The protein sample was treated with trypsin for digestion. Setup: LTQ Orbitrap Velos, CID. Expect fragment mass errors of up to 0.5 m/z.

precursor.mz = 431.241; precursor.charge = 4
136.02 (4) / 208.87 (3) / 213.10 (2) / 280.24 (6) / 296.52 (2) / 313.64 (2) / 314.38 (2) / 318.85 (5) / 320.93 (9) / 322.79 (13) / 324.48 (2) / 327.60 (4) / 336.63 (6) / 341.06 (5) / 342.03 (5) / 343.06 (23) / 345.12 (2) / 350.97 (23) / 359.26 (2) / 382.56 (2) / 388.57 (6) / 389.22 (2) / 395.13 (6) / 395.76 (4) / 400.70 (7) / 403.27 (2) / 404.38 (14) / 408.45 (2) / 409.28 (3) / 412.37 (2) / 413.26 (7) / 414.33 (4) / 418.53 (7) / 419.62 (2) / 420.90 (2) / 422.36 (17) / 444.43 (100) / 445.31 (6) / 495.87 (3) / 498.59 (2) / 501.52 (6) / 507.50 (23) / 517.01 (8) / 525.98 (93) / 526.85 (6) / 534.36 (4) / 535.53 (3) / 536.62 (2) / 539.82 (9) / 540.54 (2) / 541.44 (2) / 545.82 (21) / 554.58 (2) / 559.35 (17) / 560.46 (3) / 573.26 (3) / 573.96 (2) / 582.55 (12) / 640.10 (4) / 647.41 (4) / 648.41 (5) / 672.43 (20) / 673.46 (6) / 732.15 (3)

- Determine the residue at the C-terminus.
  It is lysine (K).

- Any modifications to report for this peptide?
  No.

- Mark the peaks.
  {"y8++ or b4": 444.43, "y9++": 525.98, "y9+++": 350.97, "y13+++": 507.50, "y14+++": 545.82, "b6": 672.43, "b5": 559.35, "y10++": 582.55, "y9-H2O++": 517.01, "b6 13C": 673.46, "b5 13C": 560.46}

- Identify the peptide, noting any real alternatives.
  SDKIDLYSDRGVLLK - 85%; or SDKIDIYSDRGVLLK - 10%
Leucine and isoleucine cannot be told apart here.